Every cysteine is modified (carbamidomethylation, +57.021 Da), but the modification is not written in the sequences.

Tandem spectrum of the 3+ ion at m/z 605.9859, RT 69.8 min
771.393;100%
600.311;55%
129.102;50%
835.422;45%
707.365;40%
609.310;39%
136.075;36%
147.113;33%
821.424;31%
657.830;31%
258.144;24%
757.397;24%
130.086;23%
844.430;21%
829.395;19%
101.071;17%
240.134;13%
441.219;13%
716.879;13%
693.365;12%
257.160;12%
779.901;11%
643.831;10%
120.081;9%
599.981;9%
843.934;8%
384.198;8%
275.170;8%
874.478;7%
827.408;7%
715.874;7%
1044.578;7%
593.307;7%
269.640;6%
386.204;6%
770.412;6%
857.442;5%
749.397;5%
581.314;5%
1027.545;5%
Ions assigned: 147.113 -> y1 +K, 275.170 -> y2 +Q, 874.478 -> y7, 1044.578 -> y9 +GL, 716.879 -> y13(2+), 384.198 -> b3 +(ac)-ANR, 441.219 -> b4 +G, 269.640 -> b5(2+) +P, 609.310 -> b6 +A, 829.395 -> b8 +YG, 593.307 -> b11(2+) +LSR, 657.830 -> b12(2+) +E, 707.365 -> b13(2+) +V, 771.393 -> b14(2+) +Q, 835.422 -> b15(2+) +Q, 129.102 -> y1-18, 130.086 -> y1-17, 257.160 -> y2-18, 258.144 -> y2-17, 386.204 -> y3-17, 770.412 -> y6-17, 857.442 -> y7-17, 1027.545 -> y9-17, 581.314 -> a6, 599.981 -> p-18(3+), 600.311 -> p-17(3+), 101.071 -> imm. Q, 136.075 -> imm. Y
Shortlist: {"(ac)-ANRGPAYGLSREVQQK": 0.99}
Chemical formula: C77H126N26O25
Matched intensity: 80%
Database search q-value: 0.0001
Protein match: Transgelin-2 (TAGLN2, P37802)
Residues: 2-17
Species: Homo sapiens
Measured neutral mass: 1814.936 Da
Order not shown by the fragments: A1-R3, S10-R11

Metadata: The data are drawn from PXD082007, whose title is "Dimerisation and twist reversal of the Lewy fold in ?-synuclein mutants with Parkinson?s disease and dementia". The analysed material came from Homo sapiens. Experimental condition: material: brain; extract: sarkosyl-insoluble fraction; method: label-free LC-MS/MS, Q Exactive Plus. The protease here was trypsin. Fragmentation was done with HCD.